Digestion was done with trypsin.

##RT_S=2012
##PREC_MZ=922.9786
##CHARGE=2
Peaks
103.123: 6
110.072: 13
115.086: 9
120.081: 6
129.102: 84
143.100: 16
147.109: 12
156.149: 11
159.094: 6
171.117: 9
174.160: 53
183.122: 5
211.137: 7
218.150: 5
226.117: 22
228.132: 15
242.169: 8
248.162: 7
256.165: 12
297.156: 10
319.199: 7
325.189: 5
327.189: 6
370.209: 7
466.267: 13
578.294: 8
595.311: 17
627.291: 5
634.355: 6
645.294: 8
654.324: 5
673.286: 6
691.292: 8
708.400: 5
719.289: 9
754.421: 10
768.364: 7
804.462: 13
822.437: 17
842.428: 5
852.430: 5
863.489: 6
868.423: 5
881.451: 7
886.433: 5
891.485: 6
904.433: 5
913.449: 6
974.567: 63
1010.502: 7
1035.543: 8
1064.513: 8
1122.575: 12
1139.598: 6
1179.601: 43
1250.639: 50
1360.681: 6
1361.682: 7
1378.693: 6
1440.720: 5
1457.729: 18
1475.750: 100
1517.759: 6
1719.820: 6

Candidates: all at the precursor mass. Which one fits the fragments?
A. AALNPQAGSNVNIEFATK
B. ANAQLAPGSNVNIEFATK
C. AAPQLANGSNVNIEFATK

A fits best. Matched b and y fragment ions: 14 for A, 10 for B and 10 for C.

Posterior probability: 0.99
Fragment annotation:
- a2, 115.086
- imm. F, 120.081
- y1-H2O, 129.102
- internal PQ, 226.117
- internal LN, 228.132
- y2, 248.162
- b3, 256.165
- internal PQA, 297.156
- y3, 319.199
- internal LNP, 325.189
- b4, 370.209
- y4, 466.267
- b6-NH3, 578.294
- b6, 595.311
- y6, 708.400
- y7, 822.437
- y9, 1035.543
- y10, 1122.575
- y11, 1179.601
- b13, 1250.639
- y13-H2O, 1360.681
- b14-H2O, 1361.682
- y13, 1378.693
- y14-H2O, 1457.729
- y14, 1475.750